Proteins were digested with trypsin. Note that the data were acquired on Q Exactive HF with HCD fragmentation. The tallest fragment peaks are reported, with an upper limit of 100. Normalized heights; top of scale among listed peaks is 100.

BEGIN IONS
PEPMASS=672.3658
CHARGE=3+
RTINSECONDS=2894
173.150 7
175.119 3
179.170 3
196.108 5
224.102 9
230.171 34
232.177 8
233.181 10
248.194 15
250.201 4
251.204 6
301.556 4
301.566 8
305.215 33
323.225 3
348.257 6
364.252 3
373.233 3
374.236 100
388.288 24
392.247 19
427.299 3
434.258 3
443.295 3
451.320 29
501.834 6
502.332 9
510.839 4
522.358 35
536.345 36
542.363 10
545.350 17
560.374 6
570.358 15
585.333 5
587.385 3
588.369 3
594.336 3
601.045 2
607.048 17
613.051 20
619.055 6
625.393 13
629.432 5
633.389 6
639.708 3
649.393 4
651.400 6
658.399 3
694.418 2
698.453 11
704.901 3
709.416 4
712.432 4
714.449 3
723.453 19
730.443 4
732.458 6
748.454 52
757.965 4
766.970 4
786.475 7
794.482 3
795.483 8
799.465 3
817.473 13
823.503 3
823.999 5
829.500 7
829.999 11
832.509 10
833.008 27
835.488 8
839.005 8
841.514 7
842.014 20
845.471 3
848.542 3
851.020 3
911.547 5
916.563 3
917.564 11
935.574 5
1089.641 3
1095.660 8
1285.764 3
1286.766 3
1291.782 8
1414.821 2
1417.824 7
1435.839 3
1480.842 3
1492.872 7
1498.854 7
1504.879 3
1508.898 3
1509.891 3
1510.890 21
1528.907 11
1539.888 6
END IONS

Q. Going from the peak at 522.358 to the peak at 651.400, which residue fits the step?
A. The spacing comes out at 129.042. That corresponds to glutamate (E), residue mass 129.043.

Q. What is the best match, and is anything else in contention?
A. {"[+304.2071]-S[+79.9663]PVK[+304.2071]S[+79.9663]PEAK[+304.2071]": "99%"}

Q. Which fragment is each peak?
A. 305.215 (cleaved tag) | 451.320 (y1) | 501.834 (b4-H3PO4 2+) | 522.358 (y2) | 570.358 (b3-H3PO4) | 585.333 (b5-H3PO4 2+) | 625.393 (y6-H3PO4 2+) | 629.432 (int(PVK[+304.2071])) | 633.389 (y3-H2O) | 639.708 (precursor-H3PO4 3+) | 651.400 (y3) | 723.453 (y8-H3PO4 2+) | 730.443 (y4-H2O) | 748.454 (y4) | 817.473 (y5-H3PO4)

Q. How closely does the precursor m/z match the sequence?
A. The calculated value is m/z 672.3647, and the resulting error is +1.6 ppm.

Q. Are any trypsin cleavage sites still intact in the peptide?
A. The number of missed sites is 1: after K4.

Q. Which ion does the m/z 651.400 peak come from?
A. The signal at m/z 651.400 is annotated y3: the last 3 residues (EAK), charge 1+.